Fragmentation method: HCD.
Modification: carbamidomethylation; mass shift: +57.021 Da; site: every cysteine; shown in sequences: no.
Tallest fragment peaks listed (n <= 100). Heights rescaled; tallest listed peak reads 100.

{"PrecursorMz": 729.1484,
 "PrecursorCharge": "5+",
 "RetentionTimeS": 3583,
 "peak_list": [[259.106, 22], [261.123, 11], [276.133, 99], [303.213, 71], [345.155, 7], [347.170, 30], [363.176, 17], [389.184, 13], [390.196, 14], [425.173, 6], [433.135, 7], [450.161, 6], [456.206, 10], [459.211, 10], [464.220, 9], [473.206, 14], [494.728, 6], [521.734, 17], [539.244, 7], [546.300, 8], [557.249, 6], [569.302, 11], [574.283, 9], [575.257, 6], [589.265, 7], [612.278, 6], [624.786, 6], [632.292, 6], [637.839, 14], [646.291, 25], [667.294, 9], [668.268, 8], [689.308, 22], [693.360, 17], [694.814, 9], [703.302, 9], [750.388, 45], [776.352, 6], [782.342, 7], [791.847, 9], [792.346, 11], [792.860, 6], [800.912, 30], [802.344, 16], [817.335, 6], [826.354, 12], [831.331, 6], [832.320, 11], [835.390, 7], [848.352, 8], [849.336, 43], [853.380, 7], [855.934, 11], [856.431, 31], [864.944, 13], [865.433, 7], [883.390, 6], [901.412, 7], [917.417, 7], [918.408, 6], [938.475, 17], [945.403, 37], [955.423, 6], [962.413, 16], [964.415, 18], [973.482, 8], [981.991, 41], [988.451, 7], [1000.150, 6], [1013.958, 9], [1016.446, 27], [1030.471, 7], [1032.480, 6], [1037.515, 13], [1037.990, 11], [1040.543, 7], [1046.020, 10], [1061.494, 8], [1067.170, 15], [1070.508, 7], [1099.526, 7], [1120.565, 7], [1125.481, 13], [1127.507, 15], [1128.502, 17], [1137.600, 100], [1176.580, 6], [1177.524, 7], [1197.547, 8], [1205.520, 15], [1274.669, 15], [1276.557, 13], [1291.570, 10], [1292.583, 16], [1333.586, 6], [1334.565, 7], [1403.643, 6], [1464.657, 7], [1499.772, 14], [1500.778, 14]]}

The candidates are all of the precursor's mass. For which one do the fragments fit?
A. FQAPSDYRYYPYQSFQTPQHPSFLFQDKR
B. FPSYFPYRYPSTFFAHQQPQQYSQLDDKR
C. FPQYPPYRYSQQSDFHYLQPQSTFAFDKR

A
Matched b and y ion counts: 21 for A, 1 for B and 2 for C.

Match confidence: 0.99
Annotation: 259.106 b2-17 | 261.123 int. YP | 276.133 b2 | 303.213 y2 | 347.170 b3 | 363.176 int. PQH | 464.220 int. TPQH | 546.300 y4 | 569.302 y9^2+ | 637.839 y10^2+ | 646.291 int. YRYY | 693.360 y5 | 694.814 b11^2+ | 750.388 y12^2+ | 776.352 b12^2+ | 782.342 int. PSDYRY | 800.912 y13^2+ | 855.934 y14-18^2+ | 856.431 y14-17^2+ | 864.944 y14^2+ | 938.475 y15^2+ | 973.482 y16-17^2+ | 981.991 y16^2+ | 1037.515 y17-17^2+ | 1040.543 y8 | 1046.020 y17^2+ | 1120.565 y9-17 | 1128.502 b9 | 1137.600 y9 | 1274.669 y10 | 1291.570 b10 | 1292.583 b21-18^2+ | 1499.772 y12 | 1500.778 y12 isotope